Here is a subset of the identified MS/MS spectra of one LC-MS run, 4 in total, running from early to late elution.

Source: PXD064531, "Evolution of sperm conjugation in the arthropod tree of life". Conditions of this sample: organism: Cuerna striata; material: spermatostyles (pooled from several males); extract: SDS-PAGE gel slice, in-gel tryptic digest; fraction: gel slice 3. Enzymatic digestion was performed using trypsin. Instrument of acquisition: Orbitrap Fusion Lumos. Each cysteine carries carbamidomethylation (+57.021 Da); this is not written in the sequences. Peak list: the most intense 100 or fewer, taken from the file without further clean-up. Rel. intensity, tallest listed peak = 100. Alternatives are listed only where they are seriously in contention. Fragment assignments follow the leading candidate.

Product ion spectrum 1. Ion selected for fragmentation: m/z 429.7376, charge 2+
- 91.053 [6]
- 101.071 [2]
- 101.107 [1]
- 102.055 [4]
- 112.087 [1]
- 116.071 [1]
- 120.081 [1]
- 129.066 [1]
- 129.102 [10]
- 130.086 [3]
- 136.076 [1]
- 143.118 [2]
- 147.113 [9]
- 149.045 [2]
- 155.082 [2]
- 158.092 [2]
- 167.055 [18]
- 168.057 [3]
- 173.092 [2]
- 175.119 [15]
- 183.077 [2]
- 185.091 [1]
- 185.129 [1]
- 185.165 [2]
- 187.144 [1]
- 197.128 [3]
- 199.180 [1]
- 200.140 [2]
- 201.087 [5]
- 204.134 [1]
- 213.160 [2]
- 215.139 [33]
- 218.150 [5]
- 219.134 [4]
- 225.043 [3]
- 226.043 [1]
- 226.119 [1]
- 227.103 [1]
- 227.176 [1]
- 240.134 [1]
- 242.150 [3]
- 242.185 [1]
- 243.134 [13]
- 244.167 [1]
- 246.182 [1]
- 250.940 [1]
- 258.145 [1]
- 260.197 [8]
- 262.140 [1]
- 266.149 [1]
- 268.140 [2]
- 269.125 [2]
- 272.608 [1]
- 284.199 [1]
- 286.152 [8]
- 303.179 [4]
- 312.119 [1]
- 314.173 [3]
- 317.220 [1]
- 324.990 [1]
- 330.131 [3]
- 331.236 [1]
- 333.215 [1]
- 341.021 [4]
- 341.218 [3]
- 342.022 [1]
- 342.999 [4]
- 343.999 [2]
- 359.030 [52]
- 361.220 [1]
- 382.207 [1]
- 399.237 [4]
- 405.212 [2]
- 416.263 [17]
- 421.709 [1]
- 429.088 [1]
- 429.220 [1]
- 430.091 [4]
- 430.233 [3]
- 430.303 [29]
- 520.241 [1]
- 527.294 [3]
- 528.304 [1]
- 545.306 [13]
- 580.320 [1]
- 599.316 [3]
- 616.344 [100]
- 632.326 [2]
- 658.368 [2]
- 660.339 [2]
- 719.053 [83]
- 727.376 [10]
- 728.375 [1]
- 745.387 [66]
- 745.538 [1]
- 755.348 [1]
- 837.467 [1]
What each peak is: [(101.071, "Q immonium"), (102.055, "E immonium"), (112.087, "R-NH3 immonium"), (158.092, "y1-NH3"), (173.092, "int. EA-CO"), (175.119, "y1"), (183.077, "int. EA-H2O"), (201.087, "int. EA"), (215.139, "a2"), (242.150, "int. IQ"), (243.134, "b2"), (286.152, "y2-NH3"), (303.179, "y2"), (312.119, "int. EAE-H2O"), (314.173, "b3"), (330.131, "int. EAE"), (399.237, "y3-NH3"), (416.263, "y3"), (527.294, "y4-H2O"), (545.306, "y4"), (599.316, "y5-NH3"), (616.344, "y5"), (727.376, "y6-H2O"), (728.375, "y6-H2O M+1"), (745.387, "y6")]
Top hit: IEAEIQR 0.99

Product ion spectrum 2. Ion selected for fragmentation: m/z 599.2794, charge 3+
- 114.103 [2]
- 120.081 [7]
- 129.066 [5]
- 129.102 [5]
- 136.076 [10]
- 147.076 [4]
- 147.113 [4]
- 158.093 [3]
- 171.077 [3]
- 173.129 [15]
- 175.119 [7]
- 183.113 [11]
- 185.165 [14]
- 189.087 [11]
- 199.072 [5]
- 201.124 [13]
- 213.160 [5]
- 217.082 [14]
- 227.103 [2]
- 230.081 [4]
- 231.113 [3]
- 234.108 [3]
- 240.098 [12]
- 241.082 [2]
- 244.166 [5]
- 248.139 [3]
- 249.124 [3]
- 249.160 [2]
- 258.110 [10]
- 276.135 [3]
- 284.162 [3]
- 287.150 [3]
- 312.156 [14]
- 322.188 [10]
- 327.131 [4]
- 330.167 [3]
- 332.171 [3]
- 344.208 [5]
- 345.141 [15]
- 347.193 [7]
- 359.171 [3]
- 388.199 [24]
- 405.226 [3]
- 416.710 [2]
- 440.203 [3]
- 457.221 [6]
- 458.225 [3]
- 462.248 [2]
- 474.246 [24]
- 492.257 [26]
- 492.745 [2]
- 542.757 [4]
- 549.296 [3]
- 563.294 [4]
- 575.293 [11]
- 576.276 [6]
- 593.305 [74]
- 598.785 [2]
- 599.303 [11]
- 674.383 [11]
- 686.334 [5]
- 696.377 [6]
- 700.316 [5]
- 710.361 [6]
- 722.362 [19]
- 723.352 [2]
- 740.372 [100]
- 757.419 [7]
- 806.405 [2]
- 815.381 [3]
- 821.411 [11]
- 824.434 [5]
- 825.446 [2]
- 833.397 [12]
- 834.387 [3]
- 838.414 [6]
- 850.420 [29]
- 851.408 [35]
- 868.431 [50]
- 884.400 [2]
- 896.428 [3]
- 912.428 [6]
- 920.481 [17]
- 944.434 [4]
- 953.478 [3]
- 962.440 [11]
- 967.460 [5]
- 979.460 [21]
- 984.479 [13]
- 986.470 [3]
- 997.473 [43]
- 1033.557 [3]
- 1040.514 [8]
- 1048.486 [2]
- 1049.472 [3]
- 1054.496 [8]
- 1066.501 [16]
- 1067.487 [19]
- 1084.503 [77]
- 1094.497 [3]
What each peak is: [(129.102, "y1-H2O"), (147.113, "y1"), (234.108, "b4-NH3 2+"), (244.166, "y2"), (686.334, "y6"), (700.316, "b6"), (815.381, "y7"), (884.400, "b8"), (912.428, "y8")]
Top hit: KEPEESPSPESPEEPK 0.90

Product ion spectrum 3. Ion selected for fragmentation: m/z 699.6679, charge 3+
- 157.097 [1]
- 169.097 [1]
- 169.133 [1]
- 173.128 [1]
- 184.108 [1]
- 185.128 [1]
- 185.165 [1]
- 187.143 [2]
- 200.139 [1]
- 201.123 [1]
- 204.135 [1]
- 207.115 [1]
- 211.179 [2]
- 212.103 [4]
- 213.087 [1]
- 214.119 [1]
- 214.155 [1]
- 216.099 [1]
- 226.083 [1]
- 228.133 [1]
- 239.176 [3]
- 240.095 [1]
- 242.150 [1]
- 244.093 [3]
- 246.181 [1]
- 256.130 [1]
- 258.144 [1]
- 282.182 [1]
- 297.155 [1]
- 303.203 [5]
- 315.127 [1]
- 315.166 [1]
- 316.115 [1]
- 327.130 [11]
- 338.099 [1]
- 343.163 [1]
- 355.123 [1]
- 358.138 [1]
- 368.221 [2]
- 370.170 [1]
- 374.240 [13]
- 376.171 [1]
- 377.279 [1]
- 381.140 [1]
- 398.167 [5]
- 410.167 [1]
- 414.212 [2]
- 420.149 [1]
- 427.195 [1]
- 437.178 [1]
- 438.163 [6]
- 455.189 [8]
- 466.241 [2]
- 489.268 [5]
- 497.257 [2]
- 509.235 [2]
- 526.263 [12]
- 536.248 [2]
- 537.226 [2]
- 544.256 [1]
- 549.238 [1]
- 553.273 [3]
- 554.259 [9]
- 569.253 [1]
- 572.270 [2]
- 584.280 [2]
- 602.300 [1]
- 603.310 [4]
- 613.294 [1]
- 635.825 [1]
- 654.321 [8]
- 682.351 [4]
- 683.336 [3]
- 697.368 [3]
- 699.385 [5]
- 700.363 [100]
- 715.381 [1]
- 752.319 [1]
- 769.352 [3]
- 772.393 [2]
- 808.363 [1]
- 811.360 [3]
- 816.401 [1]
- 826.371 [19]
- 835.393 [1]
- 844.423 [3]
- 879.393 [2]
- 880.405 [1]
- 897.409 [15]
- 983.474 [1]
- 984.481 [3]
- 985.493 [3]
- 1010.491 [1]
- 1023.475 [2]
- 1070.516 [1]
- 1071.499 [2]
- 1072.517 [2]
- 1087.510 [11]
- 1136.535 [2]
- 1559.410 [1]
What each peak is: [(242.150, "int. LAG"), (244.093, "int. AGD"), (376.171, "y7-H2O 2+"), (414.212, "b3"), (466.241, "y4"), (497.257, "b4-H2O"), (536.248, "y5-NH3"), (544.256, "b9 2+"), (553.273, "y5"), (554.259, "y11-H2O 2+"), (584.280, "b5-H2O"), (602.300, "b5"), (654.321, "y6"), (697.368, "b6-H2O"), (715.381, "b6"), (752.319, "y7-NH3"), (769.352, "y7"), (808.363, "y8-H2O"), (826.371, "y8"), (844.423, "b7"), (879.393, "y9-H2O"), (897.409, "y9"), (1010.491, "y10"), (1087.510, "b9")]
Top hit: LYHTSLEQDLAGDTSGSFR 0.99

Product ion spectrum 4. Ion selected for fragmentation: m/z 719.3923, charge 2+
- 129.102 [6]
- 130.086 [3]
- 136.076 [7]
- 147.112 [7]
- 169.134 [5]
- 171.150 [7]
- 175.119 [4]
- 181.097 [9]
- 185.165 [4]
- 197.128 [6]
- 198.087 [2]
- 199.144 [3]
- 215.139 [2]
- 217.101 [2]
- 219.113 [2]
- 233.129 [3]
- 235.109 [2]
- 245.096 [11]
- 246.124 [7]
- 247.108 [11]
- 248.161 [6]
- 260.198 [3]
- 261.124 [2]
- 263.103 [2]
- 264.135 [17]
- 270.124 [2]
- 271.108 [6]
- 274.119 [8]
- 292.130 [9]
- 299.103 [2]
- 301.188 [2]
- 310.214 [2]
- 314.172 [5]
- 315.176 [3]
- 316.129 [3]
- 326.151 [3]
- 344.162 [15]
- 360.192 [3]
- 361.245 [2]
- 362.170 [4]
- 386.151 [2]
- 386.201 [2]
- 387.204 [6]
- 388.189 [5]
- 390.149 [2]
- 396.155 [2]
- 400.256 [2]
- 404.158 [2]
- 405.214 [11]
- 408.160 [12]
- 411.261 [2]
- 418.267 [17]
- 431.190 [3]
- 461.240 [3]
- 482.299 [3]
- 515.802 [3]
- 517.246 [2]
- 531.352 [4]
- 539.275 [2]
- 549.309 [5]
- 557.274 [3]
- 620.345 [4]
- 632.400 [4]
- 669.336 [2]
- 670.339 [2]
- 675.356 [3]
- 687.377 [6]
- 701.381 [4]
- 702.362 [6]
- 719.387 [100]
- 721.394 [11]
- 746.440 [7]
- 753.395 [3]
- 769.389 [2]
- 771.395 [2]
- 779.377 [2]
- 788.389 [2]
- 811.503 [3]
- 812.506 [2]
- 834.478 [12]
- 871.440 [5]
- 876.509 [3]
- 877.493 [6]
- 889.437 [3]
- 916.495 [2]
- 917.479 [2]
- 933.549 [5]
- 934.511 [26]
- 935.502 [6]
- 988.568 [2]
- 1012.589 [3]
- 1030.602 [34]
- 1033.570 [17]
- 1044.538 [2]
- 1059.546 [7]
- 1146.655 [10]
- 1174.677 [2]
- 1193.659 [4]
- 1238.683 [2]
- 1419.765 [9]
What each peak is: [(129.102, "y1-H2O"), (130.086, "y1-NH3"), (136.076, "Y immonium"), (147.112, "y1"), (248.161, "y2"), (264.135, "a2"), (274.119, "b2-H2O"), (292.130, "b2"), (361.245, "y3"), (386.201, "int. NTLG"), (387.204, "b3-H2O"), (388.189, "b3-NH3"), (400.256, "y4-H2O"), (404.158, "int. GMNT"), (405.214, "b3"), (418.267, "y4"), (531.352, "y5"), (632.400, "y6"), (746.440, "y7"), (877.493, "y8"), (916.495, "y9-H2O"), (917.479, "y9-NH3"), (934.511, "y9"), (1033.570, "y10"), (1146.655, "y11")]
Top hit: QYLVGMNTLGLTK 0.99
Probably co-isolated: M[Oxidation]PYPVITAMGTLK (2+, m/z 719.38): b2 245.096, y2 260.198, b3 408.160, y5 549.309, y6 620.345, y7 721.394, y8 834.478, y9 933.549, y10 1030.602, y11 1193.659